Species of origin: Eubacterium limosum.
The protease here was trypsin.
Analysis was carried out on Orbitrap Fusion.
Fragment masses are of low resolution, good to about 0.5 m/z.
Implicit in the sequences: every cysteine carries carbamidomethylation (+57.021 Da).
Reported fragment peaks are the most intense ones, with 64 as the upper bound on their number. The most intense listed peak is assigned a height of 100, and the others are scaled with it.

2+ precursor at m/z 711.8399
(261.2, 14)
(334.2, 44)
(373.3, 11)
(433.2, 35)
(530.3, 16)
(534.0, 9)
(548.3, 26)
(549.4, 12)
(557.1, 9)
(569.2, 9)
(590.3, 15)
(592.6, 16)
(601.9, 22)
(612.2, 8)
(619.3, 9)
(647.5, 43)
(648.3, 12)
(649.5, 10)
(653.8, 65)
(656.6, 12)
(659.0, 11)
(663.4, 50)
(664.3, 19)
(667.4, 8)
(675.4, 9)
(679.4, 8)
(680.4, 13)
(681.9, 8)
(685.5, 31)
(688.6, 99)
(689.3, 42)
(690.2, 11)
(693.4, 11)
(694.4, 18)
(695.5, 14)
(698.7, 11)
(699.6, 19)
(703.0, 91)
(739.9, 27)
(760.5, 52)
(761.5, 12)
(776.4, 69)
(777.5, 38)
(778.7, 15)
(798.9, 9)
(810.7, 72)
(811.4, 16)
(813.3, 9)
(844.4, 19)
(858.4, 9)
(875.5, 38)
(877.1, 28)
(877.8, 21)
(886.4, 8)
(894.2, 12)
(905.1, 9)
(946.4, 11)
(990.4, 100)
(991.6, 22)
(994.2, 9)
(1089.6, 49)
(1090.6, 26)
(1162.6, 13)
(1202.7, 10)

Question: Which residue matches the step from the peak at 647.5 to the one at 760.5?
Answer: The spacing of 113.0 matches leucine or isoleucine (L/I), whose residue mass is 113.1.

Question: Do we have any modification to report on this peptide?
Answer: No, nothing to report.

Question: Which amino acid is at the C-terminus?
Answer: Lysine (K).

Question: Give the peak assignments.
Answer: 261.2 = y2 +NK, 663.4 = y6, 776.4 = y7 +I, 875.5 = y8 +V, 990.4 = y9 +D, 1089.6 = y10 +V, 1202.7 = y11 +L, 601.9 = y11++, 334.2 = b3 +GYL, 647.5 = b6 +VDV, 760.5 = b7 +I, 1162.6 = b11, 433.2 = y4 or b4, 530.3 = b5-H2O or y5-H2O, 548.3 = y5 or b5, 703.0 = prec-H2O++, 648.3 = b6 13C, 664.3 = y6 13C, 761.5 = b7 13C, 777.5 = y7 13C, 991.6 = y9 13C, 1090.6 = y10 13C

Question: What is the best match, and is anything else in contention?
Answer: GYLVDVIDDGDNK
Probability: 0.99

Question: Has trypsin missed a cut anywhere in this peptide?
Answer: None.